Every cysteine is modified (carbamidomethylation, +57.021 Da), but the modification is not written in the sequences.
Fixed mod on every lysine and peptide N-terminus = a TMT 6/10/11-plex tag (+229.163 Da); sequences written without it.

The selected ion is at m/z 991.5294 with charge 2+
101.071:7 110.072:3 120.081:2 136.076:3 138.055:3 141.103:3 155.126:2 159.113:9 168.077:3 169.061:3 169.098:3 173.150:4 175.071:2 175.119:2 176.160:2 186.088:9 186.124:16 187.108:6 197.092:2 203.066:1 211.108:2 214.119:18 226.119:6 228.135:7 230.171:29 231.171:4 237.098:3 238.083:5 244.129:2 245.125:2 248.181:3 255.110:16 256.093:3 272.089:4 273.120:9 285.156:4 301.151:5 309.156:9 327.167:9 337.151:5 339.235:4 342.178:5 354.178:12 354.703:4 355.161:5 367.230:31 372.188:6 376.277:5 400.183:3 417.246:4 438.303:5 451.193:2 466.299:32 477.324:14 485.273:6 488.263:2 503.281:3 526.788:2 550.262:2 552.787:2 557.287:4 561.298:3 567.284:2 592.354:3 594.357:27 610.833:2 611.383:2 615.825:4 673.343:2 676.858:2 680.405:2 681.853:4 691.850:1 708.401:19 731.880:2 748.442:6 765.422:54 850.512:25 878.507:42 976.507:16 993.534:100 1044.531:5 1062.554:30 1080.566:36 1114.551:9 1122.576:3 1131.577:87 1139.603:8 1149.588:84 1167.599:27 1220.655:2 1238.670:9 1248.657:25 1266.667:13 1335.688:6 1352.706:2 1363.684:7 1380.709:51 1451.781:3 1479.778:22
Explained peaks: 231.171 y2; 503.281 y5; 367.230 b1; 466.299 b2; 594.357 b3; 708.401 b4; 765.422 b5; 878.507 b6; 993.534 b7; 1080.566 b8; 1167.599 b9; 1266.667 b10; 1380.709 b11; 1479.778 b12; 485.273 y5-H2O; 976.507 b7-NH3; 1062.554 b8-H2O; 1149.588 b9-H2O; 1248.657 b10-H2O; 1363.684 b11-NH3; 681.853 b11-H2O²⁺; 731.880 b12-NH3²⁺; 339.235 a1; 438.303 a2; 680.405 a4; 850.512 a6; 1139.603 a9; 1238.670 a10; 1352.706 a11; 1451.781 a12; 159.113 SV-CO internal; 169.098 SV-H2O internal; 175.071 SS internal; 186.088 QG internal; 186.124 VN-CO internal; 187.108 SV internal; 203.066 DS internal; 214.119 VN internal; 226.119 GSV-H2O internal; 228.135 VQ internal; 244.129 GSV internal; 255.110 QGS-H2O internal; 273.120 QGS internal; 285.156 NGL internal; 301.151 SVN internal; 342.178 VQN internal; 372.188 VQGS internal; 400.183 NGLD internal; 101.071 imm. Q; 110.072 imm. H; 230.171 tag ion
Sequence: HVQNGLDSSVNVQGSVL [99%]
Modifications: only the fixed ones | Precursor mass error: +0.5 ppm | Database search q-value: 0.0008 | Protein: Pre-mRNA-splicing regulator WTAP (WTAP, Q15007) | Residues: 380-396

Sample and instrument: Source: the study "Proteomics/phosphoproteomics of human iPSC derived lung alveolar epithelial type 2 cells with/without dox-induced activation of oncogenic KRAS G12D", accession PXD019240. This one is from Homo sapiens. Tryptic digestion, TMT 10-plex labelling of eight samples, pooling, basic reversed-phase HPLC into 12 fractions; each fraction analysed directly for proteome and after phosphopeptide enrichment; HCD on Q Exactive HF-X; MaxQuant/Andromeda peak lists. Experimental condition: strain: iPSC line with NKX2-1 GFP and SFTPC tdTomato reporters; material: iPSC-derived alveolar epithelial type 2 cells; genotype: doxycycline-inducible KRAS G12D in AAVS1; extract: whole proteome; tmt mix: doxycycline vs vehicle. The sample was digested using trypsin. Instrument for these spectra: Q Exactive HF-X. Fragments with a clear isotope pattern were recalculated as singly charged ions.